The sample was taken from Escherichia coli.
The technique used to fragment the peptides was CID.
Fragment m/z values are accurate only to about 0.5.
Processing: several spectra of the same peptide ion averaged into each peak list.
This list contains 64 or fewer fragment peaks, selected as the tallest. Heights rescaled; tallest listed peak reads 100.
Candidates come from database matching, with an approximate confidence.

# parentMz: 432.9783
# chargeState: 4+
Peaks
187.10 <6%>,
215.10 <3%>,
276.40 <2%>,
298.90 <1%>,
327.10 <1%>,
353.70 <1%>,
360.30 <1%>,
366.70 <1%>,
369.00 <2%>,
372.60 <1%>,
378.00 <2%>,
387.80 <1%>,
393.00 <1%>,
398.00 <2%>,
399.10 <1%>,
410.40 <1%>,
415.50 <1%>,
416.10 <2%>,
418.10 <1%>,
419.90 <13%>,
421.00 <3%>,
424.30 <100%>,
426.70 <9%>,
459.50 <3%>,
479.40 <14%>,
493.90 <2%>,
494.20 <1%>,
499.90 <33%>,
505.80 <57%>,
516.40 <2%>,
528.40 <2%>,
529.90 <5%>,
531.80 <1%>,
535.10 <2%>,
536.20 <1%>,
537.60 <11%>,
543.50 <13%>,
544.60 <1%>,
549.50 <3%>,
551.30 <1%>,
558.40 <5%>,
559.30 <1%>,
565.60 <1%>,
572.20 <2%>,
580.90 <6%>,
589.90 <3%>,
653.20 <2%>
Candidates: {"TLRENGTYNEIYKK": 0.99}
Intensity explained: 35%; Cleavages seen: 6 of 13
Fragment ions: 187.10 -> a2, 215.10 -> b2, 276.40 -> y4²⁺, 479.40 -> y7²⁺, 505.80 -> y12³⁺, 529.90 -> y8²⁺, 543.50 -> y13³⁺, 558.40 -> y9²⁺, 580.90 -> b10-H2O²⁺, 589.90 -> b10²⁺